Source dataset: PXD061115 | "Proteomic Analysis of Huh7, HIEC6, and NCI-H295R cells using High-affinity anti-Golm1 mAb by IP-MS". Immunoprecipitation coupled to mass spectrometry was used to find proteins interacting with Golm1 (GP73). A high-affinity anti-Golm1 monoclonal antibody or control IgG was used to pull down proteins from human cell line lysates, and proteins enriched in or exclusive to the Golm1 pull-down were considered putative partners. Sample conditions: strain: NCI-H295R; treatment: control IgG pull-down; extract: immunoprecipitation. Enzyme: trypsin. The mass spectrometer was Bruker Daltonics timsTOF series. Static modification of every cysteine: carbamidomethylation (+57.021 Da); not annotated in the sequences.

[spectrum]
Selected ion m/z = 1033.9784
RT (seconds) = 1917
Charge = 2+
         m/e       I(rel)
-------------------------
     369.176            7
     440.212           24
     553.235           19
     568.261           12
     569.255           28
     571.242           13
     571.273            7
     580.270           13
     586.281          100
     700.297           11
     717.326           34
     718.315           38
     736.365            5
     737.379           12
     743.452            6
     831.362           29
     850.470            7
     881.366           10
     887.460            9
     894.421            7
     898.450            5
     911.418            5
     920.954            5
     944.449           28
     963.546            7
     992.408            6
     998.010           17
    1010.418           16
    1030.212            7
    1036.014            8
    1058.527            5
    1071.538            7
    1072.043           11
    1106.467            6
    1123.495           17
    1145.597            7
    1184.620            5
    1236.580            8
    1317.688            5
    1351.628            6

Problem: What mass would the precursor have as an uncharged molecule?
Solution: Evaluating 2 × (m/z − 1.00728) gives 2065.942 Da.

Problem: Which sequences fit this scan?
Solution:
1) EQQNAFYEILNMPNLNE - high

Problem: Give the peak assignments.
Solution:
| m/z | ion |
|---|---|
| 553.24 | b5-H2O |
| 569.26 | y5-NH3 |
| 571.24 | b5 |
| 586.28 | y5 |
| 700.30 | b6-H2O |
| 717.33 | y6 |
| 718.32 | b6 |
| 831.36 | y7 |
| 881.37 | b7 |
| 944.45 | y8 |
| 992.41 | b8-H2O |
| 1010.42 | b8 |
| 1106.47 | b9-NH3 |
| 1123.50 | b9 |
| 1236.58 | b10 |